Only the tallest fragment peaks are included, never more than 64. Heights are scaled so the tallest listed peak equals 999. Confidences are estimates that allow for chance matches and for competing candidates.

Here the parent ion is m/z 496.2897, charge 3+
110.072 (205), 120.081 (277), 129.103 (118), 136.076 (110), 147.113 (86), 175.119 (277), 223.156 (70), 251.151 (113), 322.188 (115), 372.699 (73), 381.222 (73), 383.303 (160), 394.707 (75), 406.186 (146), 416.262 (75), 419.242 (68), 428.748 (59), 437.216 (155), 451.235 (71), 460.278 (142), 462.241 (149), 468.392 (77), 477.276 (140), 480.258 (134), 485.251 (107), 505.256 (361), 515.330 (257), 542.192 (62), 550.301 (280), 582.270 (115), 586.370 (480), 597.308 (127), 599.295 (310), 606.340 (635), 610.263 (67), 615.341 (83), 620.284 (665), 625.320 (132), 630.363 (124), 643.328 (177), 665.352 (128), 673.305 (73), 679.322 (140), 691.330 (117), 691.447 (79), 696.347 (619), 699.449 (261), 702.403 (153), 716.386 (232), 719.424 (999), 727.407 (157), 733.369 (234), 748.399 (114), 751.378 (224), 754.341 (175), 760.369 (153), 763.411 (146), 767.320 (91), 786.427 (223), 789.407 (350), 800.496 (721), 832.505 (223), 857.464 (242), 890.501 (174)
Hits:
1) HLDALHTIAVQLR (confidence 99%)
Mods: none | Calculated mass: 1485.8416 Da | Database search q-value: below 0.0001
Interpreted peaks: {"y1 +R": 175.119, "y3 +QL": 416.262, "y4 +V": 515.330, "y5 +A": 586.370, "y6 +I": 699.449, "y7 +T": 800.496, "b2 +HL": 251.151, "b4 +DA": 437.216, "b5 +L": 550.301, "b7(2+) +HT": 394.707, "y8-H2O(2+)": 460.278, "a2": 223.156, "int(ALH)": 322.188, "imm. H": 110.072}

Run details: The study's record names Homo sapiens and Toxoplasma gondii RH. Experimental condition: strain: RH AP2XII-1 mAID / AP2XI-2 mAID; material: infected human foreskin fibroblast cells; genotype: AP2XII-1 and AP2XI-2 conditional double knockdown (auxin-inducible degron); treatment: indole-3-acetic acid (AP2 depletion); time: 48 h; medium: DMEM with 10% fetal bovine serum. Proteolysis: trypsin. Recorded on Q Exactive HF.